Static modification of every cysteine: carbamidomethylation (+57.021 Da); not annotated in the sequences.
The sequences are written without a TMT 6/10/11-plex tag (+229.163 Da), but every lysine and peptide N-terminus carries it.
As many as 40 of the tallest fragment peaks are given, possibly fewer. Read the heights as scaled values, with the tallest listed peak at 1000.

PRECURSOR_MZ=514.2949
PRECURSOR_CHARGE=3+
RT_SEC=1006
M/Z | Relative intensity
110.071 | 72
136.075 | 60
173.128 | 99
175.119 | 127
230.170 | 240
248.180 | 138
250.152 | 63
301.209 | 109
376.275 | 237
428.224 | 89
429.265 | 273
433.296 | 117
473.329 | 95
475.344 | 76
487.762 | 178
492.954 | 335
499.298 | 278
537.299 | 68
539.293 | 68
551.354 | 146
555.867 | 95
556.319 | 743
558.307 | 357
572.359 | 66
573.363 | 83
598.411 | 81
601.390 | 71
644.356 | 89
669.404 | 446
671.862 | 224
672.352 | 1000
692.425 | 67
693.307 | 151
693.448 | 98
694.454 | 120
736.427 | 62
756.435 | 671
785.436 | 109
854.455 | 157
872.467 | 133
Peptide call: AQENISLGPQVR [99%]
Formula: C63[13C]4H114N19[15N]O21
Theoretical neutral mass: 1539.8572 Da
Backbone bonds with an ion: 9 of 11
From protein: 40S ribosomal protein S14-like protein (CTHT_0071230, G0SFL1)
Cleavage: one end was not made by the enzyme
Order taken from the database: P9-V11
Fragment assignments: y1+ = 175.119, tag ion = 230.170, y4++ = 250.152, b1+ = 301.209, b2+ = 429.265, y4+ = 499.298, y5-NH3+ = 539.293, y5+ = 556.319, b3+ = 558.307, a4+ = 644.356, y6+ = 669.404, b4+ = 672.352, y7+ = 756.435, b5+ = 785.436, b6-H2O+ = 854.455, b6+ = 872.467

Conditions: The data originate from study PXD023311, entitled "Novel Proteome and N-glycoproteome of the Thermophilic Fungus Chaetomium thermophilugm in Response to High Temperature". The biological source of the sample is Thermochaetoides thermophila. The sample: strain: CGMCC 3.17990; material: mycelium; medium: CCM medium; time: 3 days growth; temperature: 30, 50 and 55 °C mixed in one TMT set; fraction: 2. The digest was prepared with trypsin. Instrument and fragmentation method: Q Exactive Plus, HCD.